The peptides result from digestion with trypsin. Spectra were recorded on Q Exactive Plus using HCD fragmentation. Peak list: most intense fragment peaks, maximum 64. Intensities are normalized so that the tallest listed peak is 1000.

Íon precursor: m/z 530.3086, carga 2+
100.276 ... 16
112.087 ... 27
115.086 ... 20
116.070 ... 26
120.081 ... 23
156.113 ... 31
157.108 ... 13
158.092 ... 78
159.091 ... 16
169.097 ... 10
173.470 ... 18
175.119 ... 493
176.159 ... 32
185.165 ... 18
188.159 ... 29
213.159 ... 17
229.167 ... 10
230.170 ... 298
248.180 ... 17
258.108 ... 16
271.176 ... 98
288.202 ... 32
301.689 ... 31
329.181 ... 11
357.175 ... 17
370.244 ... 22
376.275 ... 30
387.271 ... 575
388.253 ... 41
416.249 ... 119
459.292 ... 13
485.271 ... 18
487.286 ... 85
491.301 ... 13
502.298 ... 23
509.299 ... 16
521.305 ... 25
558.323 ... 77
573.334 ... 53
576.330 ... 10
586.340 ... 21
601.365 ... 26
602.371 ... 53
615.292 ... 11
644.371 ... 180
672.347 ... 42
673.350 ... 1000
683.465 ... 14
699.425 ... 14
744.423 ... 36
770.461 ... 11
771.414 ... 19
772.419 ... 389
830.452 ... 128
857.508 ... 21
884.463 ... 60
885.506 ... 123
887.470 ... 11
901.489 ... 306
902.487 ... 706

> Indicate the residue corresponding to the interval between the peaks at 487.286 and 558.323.
Here the gap is 71.037, a match for alanine (A) with its residue mass of 71.037.

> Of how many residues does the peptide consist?
7 residues.

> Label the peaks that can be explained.
673.350 b4; 387.271 y3; 175.119 y1; 772.419 b5; 230.170 intact tag; 644.371 y6; 885.506 b6; 416.249 b1; 271.176 y2-NH3; 487.286 b2; 158.092 y1-NH3; 558.323 b3; 573.334 y5; 388.253 a1; 744.423 a5; 288.202 y2; 112.087 imm. R-NH3; 521.305 prec-H2O++; 502.298 y4; 370.244 y3-NH3; 857.508 a6; 485.271 y4-NH3; 185.165 internal VL-CO; 213.159 internal VL; 357.175 internal AADV; 258.108 internal AAD; 159.091 imm. W; 157.108 y1-H2O; 459.292 a2

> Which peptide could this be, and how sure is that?
(tmt)-WAADVLR
P(correct): 99%

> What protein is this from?
lytic cellulose monooxygenase (C4-dehydrogenating) (CTHT_0025030, G0S5P8, Chaetomium thermophilum), residues 149 to 155.

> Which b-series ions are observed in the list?
b1, b2, b3, b4, b5 and b6.

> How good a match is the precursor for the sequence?
The calculated m/z equals 530.3111; accordingly, the error equals -4.6 ppm.

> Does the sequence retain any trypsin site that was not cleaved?
There are none.